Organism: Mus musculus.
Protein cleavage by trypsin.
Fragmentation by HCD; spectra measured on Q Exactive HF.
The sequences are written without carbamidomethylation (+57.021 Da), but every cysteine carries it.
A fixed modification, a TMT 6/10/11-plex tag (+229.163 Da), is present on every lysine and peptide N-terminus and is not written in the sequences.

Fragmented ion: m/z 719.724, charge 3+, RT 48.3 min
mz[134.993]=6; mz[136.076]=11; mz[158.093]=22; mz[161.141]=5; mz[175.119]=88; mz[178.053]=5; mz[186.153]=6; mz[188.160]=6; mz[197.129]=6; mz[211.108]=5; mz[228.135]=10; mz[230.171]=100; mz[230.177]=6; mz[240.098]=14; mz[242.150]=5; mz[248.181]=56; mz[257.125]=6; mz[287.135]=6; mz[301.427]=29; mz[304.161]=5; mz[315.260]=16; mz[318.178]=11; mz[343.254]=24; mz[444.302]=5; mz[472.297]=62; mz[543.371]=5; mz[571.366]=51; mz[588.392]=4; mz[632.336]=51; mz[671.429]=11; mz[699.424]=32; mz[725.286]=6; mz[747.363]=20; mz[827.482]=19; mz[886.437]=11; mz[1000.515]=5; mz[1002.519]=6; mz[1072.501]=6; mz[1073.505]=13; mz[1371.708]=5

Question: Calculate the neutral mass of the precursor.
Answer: It comes to 2156.150 Da, via (m/z − 1.00728) × 3.

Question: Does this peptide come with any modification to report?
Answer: None.

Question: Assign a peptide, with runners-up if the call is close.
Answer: LEVQQLQADRDSLQER - 99%

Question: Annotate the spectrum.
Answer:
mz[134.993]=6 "n/a"; mz[136.076]=11 "n/a"; mz[158.093]=22 "y1-NH3"; mz[161.141]=5 "n/a"; mz[175.119]=88 "y1"; mz[178.053]=5 "n/a"; mz[186.153]=6 "n/a"; mz[188.160]=6 "n/a"; mz[197.129]=6 "n/a"; mz[211.108]=5 "n/a"; mz[228.135]=10 "internal VQ"; mz[230.171]=100 "tag ion"; mz[230.177]=6 "n/a"; mz[240.098]=14 "n/a"; mz[242.150]=5 "internal QL"; mz[248.181]=56 "n/a"; mz[257.125]=6 "internal QQ"; mz[287.135]=6 "y2-NH3"; mz[301.427]=29 "n/a"; mz[304.161]=5 "y2"; mz[315.260]=16 "a1"; mz[318.178]=11 "n/a"; mz[343.254]=24 "b1"; mz[444.302]=5 "a2"; mz[472.297]=62 "b2"; mz[543.371]=5 "a3"; mz[571.366]=51 "b3"; mz[588.392]=4 "n/a"; mz[632.336]=51 "y5"; mz[671.429]=11 "a4"; mz[699.424]=32 "b4"; mz[725.286]=6 "n/a"; mz[747.363]=20 "y6"; mz[827.482]=19 "b5"; mz[886.437]=11 "y7-NH3"; mz[1000.515]=5 "n/a"; mz[1002.519]=6 "n/a"; mz[1072.501]=6 "y9-NH3"; mz[1073.505]=13 "n/a"; mz[1371.708]=5 "n/a"

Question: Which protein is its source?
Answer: Nestin (Nes, Q6P5H2), residues 224 to 239.

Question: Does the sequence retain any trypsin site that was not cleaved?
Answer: The missed-cleavage count is 1, with no cut after R10.